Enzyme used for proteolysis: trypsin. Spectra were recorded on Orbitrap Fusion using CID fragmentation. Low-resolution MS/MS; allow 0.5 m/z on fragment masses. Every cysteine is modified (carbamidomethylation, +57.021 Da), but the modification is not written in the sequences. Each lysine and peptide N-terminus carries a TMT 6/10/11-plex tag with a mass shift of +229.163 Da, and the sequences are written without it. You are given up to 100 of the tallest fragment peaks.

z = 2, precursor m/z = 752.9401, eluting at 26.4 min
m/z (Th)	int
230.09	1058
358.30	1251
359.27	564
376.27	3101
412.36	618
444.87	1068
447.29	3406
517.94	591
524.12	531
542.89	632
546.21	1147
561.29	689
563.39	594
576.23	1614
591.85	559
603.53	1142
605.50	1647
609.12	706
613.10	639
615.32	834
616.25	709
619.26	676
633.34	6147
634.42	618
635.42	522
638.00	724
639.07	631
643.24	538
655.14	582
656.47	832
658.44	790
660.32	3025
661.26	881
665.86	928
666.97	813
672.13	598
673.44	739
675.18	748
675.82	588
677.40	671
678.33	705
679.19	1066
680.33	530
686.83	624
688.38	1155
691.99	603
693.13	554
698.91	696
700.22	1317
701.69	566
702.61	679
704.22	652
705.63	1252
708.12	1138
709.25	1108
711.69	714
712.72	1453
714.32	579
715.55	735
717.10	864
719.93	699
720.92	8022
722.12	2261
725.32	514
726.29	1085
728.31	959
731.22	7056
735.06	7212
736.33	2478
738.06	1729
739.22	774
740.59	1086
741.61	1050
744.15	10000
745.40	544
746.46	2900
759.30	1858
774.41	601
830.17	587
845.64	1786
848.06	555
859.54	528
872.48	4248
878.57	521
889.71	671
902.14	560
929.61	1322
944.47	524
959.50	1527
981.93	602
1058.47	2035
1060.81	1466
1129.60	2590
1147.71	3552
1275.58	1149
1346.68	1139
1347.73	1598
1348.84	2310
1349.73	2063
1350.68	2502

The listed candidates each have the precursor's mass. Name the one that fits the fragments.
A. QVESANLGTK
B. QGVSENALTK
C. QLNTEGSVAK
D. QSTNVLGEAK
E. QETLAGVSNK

D - QSTNVLGEAK. Match counts for b and y ions: 6 for A, 6 for B, 12 for C, 18 for D and 5 for E.

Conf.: 0.99
Fragment annotation:
mz,ion
376.27,y1
447.29,y2
576.23,y3
633.34,y4
746.46,y5
845.64,y6
959.50,y7
1147.71,y9
546.21,b3
660.32,b4
759.30,b5
872.48,b6
929.61,b7
1058.47,b8
1129.60,b9
615.32,y4-H2O
643.24,b4-NH3
358.30,b1 or y1-H2O
744.15,prec-H2O++
634.42,y4 iso1
661.26,b4 iso1